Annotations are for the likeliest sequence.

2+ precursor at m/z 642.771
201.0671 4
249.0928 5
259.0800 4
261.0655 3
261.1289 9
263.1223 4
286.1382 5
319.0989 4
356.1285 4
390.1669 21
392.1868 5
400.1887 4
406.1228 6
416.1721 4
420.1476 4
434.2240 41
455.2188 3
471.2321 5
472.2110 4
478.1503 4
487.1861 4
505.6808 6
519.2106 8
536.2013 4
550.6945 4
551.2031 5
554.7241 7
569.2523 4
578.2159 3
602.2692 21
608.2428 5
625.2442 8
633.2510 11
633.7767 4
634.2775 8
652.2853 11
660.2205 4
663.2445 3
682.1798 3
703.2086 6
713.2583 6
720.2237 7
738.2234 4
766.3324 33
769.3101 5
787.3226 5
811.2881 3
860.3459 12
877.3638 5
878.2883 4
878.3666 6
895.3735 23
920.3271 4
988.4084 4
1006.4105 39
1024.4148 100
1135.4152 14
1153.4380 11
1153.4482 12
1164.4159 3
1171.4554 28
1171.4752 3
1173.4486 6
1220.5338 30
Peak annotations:
261.1289 → b2
390.1669 → b3
569.2523 → y9^2
877.3638 → y7-H2O
895.3735 → y7
1006.4105 → y8-H2O
1024.4148 → y8
Likeliest peptide: M[+15.9949]LELC[+57.0215]C[+57.0215]EGTR
Estimated probability: 0.30
Competing matches: M[+15.9949]ELLC[+57.0215]C[+57.0215]EGTR - 0.15; something else - 0.55
The order of two neighbouring residues is in doubt.

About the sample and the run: Source species: Bos taurus. The proteins were cleaved with trypsin. For these measurements the instrument was timsTOF.